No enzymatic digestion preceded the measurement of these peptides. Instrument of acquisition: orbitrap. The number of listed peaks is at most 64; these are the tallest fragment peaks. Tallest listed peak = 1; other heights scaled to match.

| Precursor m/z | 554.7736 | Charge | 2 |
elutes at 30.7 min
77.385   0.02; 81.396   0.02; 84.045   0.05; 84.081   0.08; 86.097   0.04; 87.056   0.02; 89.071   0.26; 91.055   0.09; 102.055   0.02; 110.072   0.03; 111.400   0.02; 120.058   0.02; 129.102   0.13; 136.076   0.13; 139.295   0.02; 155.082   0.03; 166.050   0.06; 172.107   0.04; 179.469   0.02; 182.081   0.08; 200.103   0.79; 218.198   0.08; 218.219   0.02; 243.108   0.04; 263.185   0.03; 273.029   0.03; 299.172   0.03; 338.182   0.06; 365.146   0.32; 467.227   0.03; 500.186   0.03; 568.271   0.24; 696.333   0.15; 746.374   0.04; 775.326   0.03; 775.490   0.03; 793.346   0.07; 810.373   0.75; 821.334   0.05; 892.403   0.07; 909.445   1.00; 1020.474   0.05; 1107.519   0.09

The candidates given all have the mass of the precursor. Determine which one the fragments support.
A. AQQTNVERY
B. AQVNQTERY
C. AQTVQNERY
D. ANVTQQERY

Option B.

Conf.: 0.99
What each peak is: y(7) = 909.445, b(2) = 200.103, y(6) = 810.373, y(4) = 568.271, y(5) = 696.333, Y immonium = 136.076, y(1) = 182.081, y(6)-NH3 = 793.346, y(2) = 338.182, y(8)-NH3 = 1020.474, E-H2O immonium = 84.045, a(2) = 172.107, internal NQ = 243.108, y(3) = 467.227, b(3) = 299.172, E immonium = 102.055, N immonium = 87.056